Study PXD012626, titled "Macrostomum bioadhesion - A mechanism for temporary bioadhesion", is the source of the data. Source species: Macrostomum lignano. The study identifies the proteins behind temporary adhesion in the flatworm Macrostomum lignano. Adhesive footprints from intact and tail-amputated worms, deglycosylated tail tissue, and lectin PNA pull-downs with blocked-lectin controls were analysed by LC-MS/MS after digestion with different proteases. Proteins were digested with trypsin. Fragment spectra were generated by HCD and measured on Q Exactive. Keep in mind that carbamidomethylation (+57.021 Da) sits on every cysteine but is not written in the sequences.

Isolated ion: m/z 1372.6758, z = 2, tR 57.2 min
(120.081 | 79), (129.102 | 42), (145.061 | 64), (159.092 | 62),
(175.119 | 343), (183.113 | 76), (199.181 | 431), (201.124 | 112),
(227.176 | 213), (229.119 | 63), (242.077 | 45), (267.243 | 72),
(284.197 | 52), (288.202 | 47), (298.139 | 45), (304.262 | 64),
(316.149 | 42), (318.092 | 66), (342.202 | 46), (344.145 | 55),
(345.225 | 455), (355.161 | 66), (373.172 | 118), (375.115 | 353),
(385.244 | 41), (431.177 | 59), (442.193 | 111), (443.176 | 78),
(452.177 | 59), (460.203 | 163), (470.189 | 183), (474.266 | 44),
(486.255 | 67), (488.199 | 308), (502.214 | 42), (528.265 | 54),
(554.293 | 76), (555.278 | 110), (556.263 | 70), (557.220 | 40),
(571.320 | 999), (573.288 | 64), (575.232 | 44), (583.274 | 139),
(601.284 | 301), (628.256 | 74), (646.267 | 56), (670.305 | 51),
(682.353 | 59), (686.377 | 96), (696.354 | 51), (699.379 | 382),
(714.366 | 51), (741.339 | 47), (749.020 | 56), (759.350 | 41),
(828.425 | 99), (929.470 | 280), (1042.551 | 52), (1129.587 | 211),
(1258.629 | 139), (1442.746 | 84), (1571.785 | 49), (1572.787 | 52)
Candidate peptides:
1. LIGSDDISASDVEALESLTEQPEGLR (prob. 0.99)
Formula: C115H190N30O47; Theoretical neutral mass: 2743.3400 Da; Intensity explained: 75%; From protein: VWFD domain-containing protein (BOX15_Mlig008746g5, A0A267G4B8); Measured neutral mass: 2743.337 Da
Peak labels: 145.061 is int GS | 175.119 is y(1) | 183.113 is int IS-18 | 199.181 is a(2) | 201.124 is int IS | 227.176 is b(2) | 229.119 is int DI | 284.197 is b(3) | 288.202 is y(2) | 298.139 is int DIS-18 | 316.149 is int DIS | 318.092 is int SDD | 344.145 is int DDI | 345.225 is y(3) | 355.161 is int EQP | 373.172 is int IGSD | 375.115 is int GSDD | 431.177 is int SDDI | 474.266 is y(4) | 486.255 is b(5) | 554.293 is y(5)-17 | 571.320 is y(5) | 573.288 is a(6) | 583.274 is b(6)-18 | 601.284 is b(6) | 682.353 is y(6)-17 | 686.377 is a(7) | 696.354 is b(7)-18 | 699.379 is y(6) | 714.366 is b(7) | 828.425 is y(7) | 929.470 is y(8) | 1042.551 is y(9) | 1129.587 is y(10) | 1258.629 is y(11) | 1442.746 is y(13) | 1571.785 is y(14) | 1572.787 is y(14) iso1